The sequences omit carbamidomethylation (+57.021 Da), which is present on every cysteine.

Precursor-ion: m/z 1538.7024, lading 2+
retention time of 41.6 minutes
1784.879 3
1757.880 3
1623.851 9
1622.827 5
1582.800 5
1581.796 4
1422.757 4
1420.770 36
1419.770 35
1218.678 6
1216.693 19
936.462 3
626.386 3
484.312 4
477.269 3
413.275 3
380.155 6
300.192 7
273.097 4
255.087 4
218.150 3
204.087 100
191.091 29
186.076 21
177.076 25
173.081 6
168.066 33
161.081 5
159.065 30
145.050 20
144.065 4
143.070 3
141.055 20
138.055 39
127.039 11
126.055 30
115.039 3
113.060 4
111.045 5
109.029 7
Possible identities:
1. SVIIAAANSTAAK carrying about 1858 Da of N-glycan of unsettled composition, taking the precursor as the M+2 isotope peak [90%]
Observed mass: 3075.390 Da
Peak annotations: 138.055 -> HexNAc fragment oxonium; 144.065 -> HexNAc fragment oxonium; 168.066 -> HexNAc-2H2O oxonium; 186.076 -> HexNAc-H2O oxonium; 204.087 -> HexNAc oxonium; 218.150 -> y2; 300.192 -> b3; 413.275 -> b4; 477.269 -> y5; 484.312 -> b5; 626.386 -> b7; 1216.693 -> Y0; 1419.770 -> Y1; 1420.770 -> Y1 isotope

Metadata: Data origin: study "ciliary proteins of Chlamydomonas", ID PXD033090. The biological source of the sample is Chlamydomonas reinhardtii. The sample: strain: 21gr (CC-1690, mt+); genotype: wild type; material: cilia. Enzymatic digestion was performed using trypsin. Which instrument and fragmentation? Q Exactive HF and HCD.